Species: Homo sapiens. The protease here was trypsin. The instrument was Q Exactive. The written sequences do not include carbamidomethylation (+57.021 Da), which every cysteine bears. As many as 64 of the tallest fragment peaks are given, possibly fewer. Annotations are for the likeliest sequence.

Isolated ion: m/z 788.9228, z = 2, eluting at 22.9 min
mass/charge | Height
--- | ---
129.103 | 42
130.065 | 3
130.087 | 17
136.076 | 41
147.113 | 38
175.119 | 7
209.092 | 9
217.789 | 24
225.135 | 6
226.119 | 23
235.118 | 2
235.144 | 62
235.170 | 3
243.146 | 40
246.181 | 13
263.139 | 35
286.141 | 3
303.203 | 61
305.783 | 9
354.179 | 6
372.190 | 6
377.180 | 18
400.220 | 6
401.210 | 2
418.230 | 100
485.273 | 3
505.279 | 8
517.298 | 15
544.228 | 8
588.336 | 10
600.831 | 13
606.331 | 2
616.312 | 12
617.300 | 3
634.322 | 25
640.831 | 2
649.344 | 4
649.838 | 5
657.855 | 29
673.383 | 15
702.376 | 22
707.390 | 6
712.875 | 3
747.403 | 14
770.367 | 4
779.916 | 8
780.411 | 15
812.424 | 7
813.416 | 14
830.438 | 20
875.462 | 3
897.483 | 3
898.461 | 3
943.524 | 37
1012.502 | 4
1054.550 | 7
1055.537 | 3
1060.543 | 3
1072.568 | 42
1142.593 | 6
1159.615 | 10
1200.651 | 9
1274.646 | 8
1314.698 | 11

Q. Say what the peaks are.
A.
y1 +K: 147.113
y2 +V: 246.181
y3 +G: 303.203
y4 +N[+0.9840]: 418.230
y5 +V: 517.298
y6 +A: 588.336
y7 +N: 702.376
y8 +Q: 830.438
y9 +I: 943.524
y10 +E: 1072.568
y11 +K: 1200.651
y11^2: 600.831
y12 +N: 1314.698
y12^2: 657.855
y13^2 +V: 707.390
b2 +YV: 263.139
b3 +N: 377.180
b4 +K: 505.279
b5 +E: 634.322
b6 +I: 747.403
b7 +Q: 875.462
b9 +NA: 1060.543
b10 +V: 1159.615
b11 +N[+0.9840]: 1274.646
y1-18: 129.103
y1-17: 130.087
y4-18: 400.220
y8-17: 813.416
y10-18: 1054.550
y10-17: 1055.537
y12-17^2: 649.344
b5-18: 616.312
b5-17: 617.300
b10-17: 1142.593
a2: 235.144
precursor-18^2: 779.916
precursor-17^2: 780.411
int. NK: 243.146
int. AVN[+0.9840]: 286.141
int. NKE-18: 354.179
int. NKE: 372.190
int. NKEI: 485.273
immonium Y: 136.076

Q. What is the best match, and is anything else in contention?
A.
  YVNKEIQNAVN[+0.9840]GVK: confident, 99%

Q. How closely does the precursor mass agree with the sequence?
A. With a calculated m/z of 788.9201, the error comes to +3.4 ppm.

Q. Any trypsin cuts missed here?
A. It contains 1, located after K4.